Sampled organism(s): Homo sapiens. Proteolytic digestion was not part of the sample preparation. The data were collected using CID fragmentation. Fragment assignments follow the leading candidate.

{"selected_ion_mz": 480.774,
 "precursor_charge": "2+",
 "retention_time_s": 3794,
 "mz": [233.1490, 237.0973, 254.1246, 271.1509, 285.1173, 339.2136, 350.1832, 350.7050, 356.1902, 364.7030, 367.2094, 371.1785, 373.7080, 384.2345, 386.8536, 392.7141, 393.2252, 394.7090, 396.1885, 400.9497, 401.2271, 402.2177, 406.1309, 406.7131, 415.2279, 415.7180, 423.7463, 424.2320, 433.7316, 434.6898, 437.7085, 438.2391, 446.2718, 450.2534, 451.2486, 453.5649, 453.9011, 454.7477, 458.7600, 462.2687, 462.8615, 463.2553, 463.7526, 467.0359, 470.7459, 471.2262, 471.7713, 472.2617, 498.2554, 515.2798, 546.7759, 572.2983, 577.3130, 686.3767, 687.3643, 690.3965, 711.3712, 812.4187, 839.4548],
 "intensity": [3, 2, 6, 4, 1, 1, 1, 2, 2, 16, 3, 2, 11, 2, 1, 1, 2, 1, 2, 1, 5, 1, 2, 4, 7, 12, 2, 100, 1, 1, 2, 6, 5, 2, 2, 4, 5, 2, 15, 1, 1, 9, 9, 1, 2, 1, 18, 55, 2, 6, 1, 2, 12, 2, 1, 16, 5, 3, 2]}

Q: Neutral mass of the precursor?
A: 959.533 Da. Working: subtract the proton mass 1.00728 from the m/z, then multiply by 2.

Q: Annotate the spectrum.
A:
mz,ion
472.2617,precursor-17(2+)
471.7713,precursor-18(2+)
364.7030,b6(2+)
690.3965,y6
577.3130,y5
415.2279,b7(2+)
254.1246,b2-17
515.2798,b4
711.3712,b6-17
446.2718,y4
271.1509,b2
406.7131,b7-17(2+)
233.1490,y2
367.2094,b3-17
812.4187,b7-17
423.7463,y7(2+)
572.2983,b5
356.1902,b6-17(2+)
384.2345,b3
498.2554,b4-17

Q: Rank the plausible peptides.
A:
1. NRLMGRTL (confident, 99%)

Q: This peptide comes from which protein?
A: BAG family molecular chaperone regulator 2 (BAG2, O95816), residues 85 to 92.

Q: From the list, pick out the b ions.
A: b2, b3, b4, b5, b6 and b7.

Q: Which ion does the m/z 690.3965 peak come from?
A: mz=690.3965; ion=y6; description=the last 6 residues (LMGRTL), charge 1+